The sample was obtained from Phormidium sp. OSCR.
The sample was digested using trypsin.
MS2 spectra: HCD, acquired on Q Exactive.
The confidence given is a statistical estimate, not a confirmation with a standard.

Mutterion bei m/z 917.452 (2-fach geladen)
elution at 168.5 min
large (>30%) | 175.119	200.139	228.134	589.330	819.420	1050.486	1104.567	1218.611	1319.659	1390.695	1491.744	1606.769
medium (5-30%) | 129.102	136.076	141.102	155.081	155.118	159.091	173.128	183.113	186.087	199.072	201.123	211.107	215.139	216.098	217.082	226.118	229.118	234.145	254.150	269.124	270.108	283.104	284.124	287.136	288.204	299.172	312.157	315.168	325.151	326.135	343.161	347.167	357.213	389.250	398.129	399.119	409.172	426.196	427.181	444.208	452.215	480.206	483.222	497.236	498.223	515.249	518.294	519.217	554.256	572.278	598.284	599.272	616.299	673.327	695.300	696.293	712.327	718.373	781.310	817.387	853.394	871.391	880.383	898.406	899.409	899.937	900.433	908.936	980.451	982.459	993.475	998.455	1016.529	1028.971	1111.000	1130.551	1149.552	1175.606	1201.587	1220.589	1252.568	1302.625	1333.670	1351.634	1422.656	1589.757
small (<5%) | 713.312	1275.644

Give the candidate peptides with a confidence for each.
LNSQ(deam)GLAVGLVFDGDGDR (99%)

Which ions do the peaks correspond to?
y1 175.119, a2 200.139, b2-NH3 211.107, b2 228.134, b3 315.168, y3 347.167, b4-H2O 426.196, b4-NH3 427.181, b4 444.208, b5-H2O 483.222, y9^2 497.236, y5 519.217, y7 781.310, y8 880.383, parent-NH3^2 908.936, y10 1050.486, y11 1149.552, y12 1220.589, y13 1333.670, y14 1390.695, y16-NH3 1589.757, y16 1606.769

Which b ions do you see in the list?
b2, b3 and b4.

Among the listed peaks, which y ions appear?
y1, y3, y5, y7, y8, y9, y10, y11, y12, y13, y14 and y16.

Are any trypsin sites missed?
No.